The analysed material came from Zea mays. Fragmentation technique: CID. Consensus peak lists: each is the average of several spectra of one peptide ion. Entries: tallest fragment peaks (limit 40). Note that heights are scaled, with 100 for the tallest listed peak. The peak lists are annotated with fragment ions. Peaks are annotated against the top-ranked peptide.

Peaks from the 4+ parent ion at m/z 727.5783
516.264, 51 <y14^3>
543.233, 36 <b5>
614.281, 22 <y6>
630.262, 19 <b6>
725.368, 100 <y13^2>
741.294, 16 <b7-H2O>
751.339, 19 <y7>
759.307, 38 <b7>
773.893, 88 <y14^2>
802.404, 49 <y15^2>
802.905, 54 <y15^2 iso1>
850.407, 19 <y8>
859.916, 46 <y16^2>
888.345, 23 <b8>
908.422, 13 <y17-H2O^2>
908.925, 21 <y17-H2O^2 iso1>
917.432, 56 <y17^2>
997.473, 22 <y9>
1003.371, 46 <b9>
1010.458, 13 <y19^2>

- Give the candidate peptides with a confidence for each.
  {"IGDEQSEEDADDGPPELLFVHGGHTDK": "confident"}

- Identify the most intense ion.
  It is y13^2 at m/z 725.368: the last 13 residues (PELLFVHGGHTDK), charge 2+.

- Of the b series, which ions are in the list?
  b5, b6, b7, b8 and b9.